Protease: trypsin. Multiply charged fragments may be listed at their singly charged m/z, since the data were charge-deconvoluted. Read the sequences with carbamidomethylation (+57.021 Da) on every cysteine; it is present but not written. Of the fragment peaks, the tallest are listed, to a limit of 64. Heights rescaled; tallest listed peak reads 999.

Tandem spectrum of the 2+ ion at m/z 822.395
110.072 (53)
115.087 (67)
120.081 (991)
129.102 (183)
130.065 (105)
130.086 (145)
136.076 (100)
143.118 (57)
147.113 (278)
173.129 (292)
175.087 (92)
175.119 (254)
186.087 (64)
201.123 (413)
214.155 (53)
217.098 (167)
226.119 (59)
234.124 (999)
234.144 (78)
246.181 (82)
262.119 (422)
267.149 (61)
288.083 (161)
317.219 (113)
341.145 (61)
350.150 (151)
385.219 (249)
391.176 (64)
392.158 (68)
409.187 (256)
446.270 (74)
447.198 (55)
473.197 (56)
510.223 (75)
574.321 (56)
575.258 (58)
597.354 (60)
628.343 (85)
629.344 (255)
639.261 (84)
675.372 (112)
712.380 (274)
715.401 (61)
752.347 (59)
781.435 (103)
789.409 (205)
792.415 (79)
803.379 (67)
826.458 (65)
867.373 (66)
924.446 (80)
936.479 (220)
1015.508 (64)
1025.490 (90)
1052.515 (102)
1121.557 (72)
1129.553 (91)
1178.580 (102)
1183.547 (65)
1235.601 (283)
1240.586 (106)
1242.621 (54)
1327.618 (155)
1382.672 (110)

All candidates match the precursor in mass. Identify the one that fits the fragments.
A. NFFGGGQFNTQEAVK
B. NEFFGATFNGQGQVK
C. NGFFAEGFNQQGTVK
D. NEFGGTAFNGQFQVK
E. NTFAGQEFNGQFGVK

A (NFFGGGQFNTQEAVK). b and y ions matched: 13 for A, 2 for B, 3 for C, 2 for D and 3 for E.

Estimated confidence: high
Interpreted peaks:
m/z 120.081: imm. F
m/z 129.102: y1-H2O
m/z 130.086: y1-NH3
m/z 147.113: y1
m/z 186.087: int GQ
m/z 234.124: a2
m/z 246.181: y2
m/z 262.119: b2
m/z 317.219: y3
m/z 391.176: b3-H2O
m/z 392.158: b3-NH3
m/z 409.187: b3
m/z 447.198: int GQFN
m/z 473.197: int NTQE
m/z 574.321: y5
m/z 675.372: y6
m/z 789.409: y7
m/z 936.479: y8
m/z 1121.557: y10
m/z 1178.580: y11
m/z 1235.601: y12
m/z 1382.672: y13